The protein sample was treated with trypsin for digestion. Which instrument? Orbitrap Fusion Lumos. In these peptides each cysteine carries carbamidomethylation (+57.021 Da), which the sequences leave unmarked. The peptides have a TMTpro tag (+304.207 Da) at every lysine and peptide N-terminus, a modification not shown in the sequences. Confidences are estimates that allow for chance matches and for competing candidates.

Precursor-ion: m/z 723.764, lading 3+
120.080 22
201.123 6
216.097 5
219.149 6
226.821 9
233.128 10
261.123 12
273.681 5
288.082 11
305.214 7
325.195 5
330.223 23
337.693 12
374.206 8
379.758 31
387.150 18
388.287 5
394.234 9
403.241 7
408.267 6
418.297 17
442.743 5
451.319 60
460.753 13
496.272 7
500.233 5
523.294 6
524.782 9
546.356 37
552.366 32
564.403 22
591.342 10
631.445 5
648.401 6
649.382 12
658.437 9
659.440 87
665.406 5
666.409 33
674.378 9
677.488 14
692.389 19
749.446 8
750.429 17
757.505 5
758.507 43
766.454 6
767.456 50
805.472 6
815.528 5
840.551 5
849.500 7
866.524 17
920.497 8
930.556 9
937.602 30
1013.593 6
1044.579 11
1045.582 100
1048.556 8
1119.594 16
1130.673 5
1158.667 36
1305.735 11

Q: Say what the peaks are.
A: y1 +K (451.32), y2 +L (564.40), y3 +L (677.49), y4 +Y (840.55), y5 +P (937.60), b3 +NAT (591.34), b4 +T (692.39), b5 +I (805.47), b6 +D (920.50), b8 +AG (1048.56), b9 +A (1119.59), b4-H2O (674.38), tag ion (305.21)

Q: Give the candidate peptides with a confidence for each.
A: NATTIDAGAIPYLLK
Certainty: 99%
Runners-up: none in contention